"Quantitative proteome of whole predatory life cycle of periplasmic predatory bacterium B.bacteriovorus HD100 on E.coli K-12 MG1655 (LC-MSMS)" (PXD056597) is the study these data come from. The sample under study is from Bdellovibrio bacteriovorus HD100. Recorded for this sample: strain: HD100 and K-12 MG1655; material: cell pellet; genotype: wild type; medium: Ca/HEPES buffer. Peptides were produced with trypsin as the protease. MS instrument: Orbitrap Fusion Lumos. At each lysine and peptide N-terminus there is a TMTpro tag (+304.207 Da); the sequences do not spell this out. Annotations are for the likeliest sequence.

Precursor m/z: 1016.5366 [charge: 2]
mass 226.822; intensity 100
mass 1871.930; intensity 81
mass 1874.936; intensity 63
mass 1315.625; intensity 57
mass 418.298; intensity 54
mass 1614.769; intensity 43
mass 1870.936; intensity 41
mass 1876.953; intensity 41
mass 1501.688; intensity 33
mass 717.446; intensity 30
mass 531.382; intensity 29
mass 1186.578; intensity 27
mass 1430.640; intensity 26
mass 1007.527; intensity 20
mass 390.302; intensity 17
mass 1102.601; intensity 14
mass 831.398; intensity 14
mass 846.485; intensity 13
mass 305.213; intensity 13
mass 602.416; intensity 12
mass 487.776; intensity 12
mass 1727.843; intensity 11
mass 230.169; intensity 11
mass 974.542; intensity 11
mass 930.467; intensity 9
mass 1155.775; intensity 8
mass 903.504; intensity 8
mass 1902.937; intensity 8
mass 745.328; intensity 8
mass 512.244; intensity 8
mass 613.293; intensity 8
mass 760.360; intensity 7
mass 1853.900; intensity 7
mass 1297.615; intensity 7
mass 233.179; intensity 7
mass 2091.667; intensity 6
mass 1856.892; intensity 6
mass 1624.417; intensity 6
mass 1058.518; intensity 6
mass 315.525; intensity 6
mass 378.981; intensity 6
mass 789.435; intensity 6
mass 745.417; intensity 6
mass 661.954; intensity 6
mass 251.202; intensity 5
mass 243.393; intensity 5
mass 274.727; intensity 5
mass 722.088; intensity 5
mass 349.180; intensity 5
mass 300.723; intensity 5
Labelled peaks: 349.180 -> y3 | 512.244 -> y4 | 613.293 -> y5 | 760.360 -> y6 | 831.398 -> y7 | 930.467 -> y8 | 1058.518 -> y9 | 1186.578 -> y11 | 1315.625 -> y12 | 1430.640 -> y13 | 1501.688 -> y14 | 1614.769 -> y15 | 418.298 -> b1 | 531.382 -> b2 | 602.416 -> b3 | 717.446 -> b4 | 846.485 -> b5 | 903.504 -> b6 | 974.542 -> b7 | 1102.601 -> b8 | 1297.615 -> y12-H2O | 390.302 -> a1 | 1007.527 -> precursor-H2O++ | 305.213 -> whole tag
Proposed peptide: LLADEGAQVAFTYSSR
Certainty: high, 99%
Modifications: only the fixed ones | Formula: C84[13C]7H143N21[15N]2O29 | Calculated monoisotopic mass: 2031.0598 Da | Explained intensity: 50% | Cleavages seen: 13 of 15 | Neutral mass: 2031.059 Da | Order not fixed by the main ion series: S14-R16